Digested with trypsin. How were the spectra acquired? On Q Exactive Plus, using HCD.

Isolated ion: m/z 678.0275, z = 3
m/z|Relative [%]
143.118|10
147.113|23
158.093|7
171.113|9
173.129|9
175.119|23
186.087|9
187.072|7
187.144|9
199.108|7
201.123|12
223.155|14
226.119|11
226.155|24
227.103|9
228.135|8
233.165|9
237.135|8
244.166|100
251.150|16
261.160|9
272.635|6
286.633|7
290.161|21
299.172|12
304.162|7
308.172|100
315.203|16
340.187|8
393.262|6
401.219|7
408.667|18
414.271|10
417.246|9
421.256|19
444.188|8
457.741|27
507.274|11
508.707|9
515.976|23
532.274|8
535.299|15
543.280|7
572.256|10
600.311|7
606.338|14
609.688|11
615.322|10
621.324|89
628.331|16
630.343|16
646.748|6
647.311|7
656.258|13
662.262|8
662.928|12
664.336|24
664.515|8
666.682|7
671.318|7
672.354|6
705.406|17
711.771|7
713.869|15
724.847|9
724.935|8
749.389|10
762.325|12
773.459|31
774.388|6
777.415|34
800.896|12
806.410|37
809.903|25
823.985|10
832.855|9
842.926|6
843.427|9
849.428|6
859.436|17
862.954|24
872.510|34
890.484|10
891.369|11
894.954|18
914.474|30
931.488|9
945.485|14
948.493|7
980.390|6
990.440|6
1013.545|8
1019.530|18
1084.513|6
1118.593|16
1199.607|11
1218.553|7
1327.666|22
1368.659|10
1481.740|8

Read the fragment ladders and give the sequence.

With m/z 678.0275 and charge 3+, the precursor has a neutral mass of 2031.061 Da.

Reading the y ions from the C-terminus, with water plus a proton (19.018) as the start:
y1 147.113: +128.095 = K
y2 244.166: +97.053 = P
y3 315.203: +71.037 = A
y4 414.271: +99.068 = V
y6 630.343: +216.072 = a gap consistent with D + T, or E + S
y7 777.415: +147.072 = F
y8 914.474: +137.059 = H
y9 1013.545: +99.071 = V
y? 1199.607: +186.062 = a gap consistent with W, or A + D, or E + G
y? 1327.666: +128.059 = a gap consistent with Q, or A + G
Delta (MH+ - last y): 704.40 = residues left unassigned

b ions: N-terminus first, starting mass one proton (1.007):
b2 171.113: +170.106 = a gap consistent with A + V, or G + L/I
b3 308.172: +137.059 = H
b4 421.256: +113.084 = L/I
b5 535.299: +114.043 = N
b6 606.338: +71.039 = A
b7 705.406: +99.068 = V
b? 890.484: +185.078 = a gap consistent with A + N, or G + Q
b? 1019.530: +129.046 = E
b? 1118.593: +99.063 = V

The complement of y 1199.607 lies 57.02 from b 890.484: G

Combined: {170.106}HLNAV{128.059}GEVHF{216.072}VAPK. These steps give only the mass of each gap. Leu and Ile weigh the same, so both are written L.

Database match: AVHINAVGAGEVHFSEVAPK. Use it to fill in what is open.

Gap 170.106 -> AV (170.106)
Gap 128.059 -> GA (128.059)
Gap 216.072 -> SE (216.075)
Peptide mass: 2031.054 Da (calculated).

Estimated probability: 99%
Ions assigned: 143.118 -> a2; 147.113 -> y1; 158.093 -> internal-NA-28; 171.113 -> b2; 186.087 -> internal-NA; 187.072 -> internal-GE; 223.155 -> internal-HI-28; 226.155 -> y2-18; 228.135 -> internal-IN; 237.135 -> internal-VH; 244.166 -> y2; 251.150 -> internal-HI; 290.161 -> b3-18; 299.172 -> internal-INA; 308.172 -> b3; 315.203 -> y3; 393.262 -> a4; 414.271 -> y4; 421.256 -> b4; 457.741 -> y8^2; 507.274 -> y9^2; 535.299 -> b5; 600.311 -> y11^2; 606.338 -> b6; 621.324 -> y18^3; 628.331 -> b13^2; 630.343 -> y6; 664.336 -> y13^2; 672.354 -> precursor-17^3; 705.406 -> b7; 713.869 -> y14^2; 749.389 -> y15^2; 777.415 -> y7; 800.896 -> b16-18^2; 806.410 -> y16^2; 809.903 -> b16^2; 859.436 -> b17^2; 862.954 -> y17^2; 890.484 -> b10; 894.954 -> b18^2; 914.474 -> y8; 931.488 -> y18^2; 1013.545 -> y9; 1019.530 -> b11; 1118.593 -> b12; 1199.607 -> y11; 1327.666 -> y13